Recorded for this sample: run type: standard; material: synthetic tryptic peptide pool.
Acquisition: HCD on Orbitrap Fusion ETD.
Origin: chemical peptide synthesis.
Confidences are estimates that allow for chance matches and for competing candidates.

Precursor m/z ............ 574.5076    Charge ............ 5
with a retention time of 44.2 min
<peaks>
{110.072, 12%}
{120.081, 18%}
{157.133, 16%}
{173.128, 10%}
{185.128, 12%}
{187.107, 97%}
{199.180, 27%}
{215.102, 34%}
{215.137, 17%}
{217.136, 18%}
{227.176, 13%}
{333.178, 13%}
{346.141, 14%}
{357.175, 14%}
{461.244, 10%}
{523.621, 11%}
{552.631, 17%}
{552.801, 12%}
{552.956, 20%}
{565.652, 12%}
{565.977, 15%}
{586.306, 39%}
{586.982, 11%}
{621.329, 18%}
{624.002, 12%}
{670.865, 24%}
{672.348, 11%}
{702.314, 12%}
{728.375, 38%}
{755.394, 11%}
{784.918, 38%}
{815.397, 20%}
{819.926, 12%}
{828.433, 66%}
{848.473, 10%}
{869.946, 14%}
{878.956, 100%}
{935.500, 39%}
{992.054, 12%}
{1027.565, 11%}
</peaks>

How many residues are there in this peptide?
25 residues.

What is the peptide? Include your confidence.
DVMLENLALLTSLDVHHQKQHLGEK
Probability correct: 99%

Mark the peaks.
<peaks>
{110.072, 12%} imm H
{120.081, 18%} ?
{157.133, 16%} internal-LA-28
{173.128, 10%} ?
{185.128, 12%} internal-LA
{187.107, 97%} a2
{199.180, 27%} internal-LL-28
{215.102, 34%} b2
{215.137, 17%} internal-LT
{217.136, 18%} ?
{227.176, 13%} internal-LL
{333.178, 13%} y3
{346.141, 14%} b3
{357.175, 14%} internal-LEN
{461.244, 10%} ?
{523.621, 11%} y13(3+)
{552.631, 17%} y14(3+)
{552.801, 12%} y9(2+)
{552.956, 20%} ?
{565.652, 12%} ?
{565.977, 15%} ?
{586.306, 39%} y15(3+)
{586.982, 11%} ?
{621.329, 18%} y10(2+)
{624.002, 12%} y16(3+)
{670.865, 24%} y11(2+)
{672.348, 11%} ?
{702.314, 12%} b6
{728.375, 38%} y12(2+)
{755.394, 11%} ?
{784.918, 38%} y13(2+)
{815.397, 20%} b7
{819.926, 12%} y14-17(2+)
{828.433, 66%} y14(2+)
{848.473, 10%} ?
{869.946, 14%} y15-18(2+)
{878.956, 100%} y15(2+)
{935.500, 39%} y16(2+)
{992.054, 12%} y17(2+)
{1027.565, 11%} y18(2+)
</peaks>

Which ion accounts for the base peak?
m/z 878.956 = y15(2+); the last 15 residues (TSLDVHHQKQHLGEK), charge 2+.

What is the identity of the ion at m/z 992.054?
m/z 992.054 is identified as y17(2+), representing the last 17 residues (LLTSLDVHHQKQHLGEK), charge 2+.

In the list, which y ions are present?
y3, y9, y10, y11, y12, y13, y14, y15, y16, y17 and y18.

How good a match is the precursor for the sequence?
Error +1.8 ppm vs. calculated m/z 574.5065.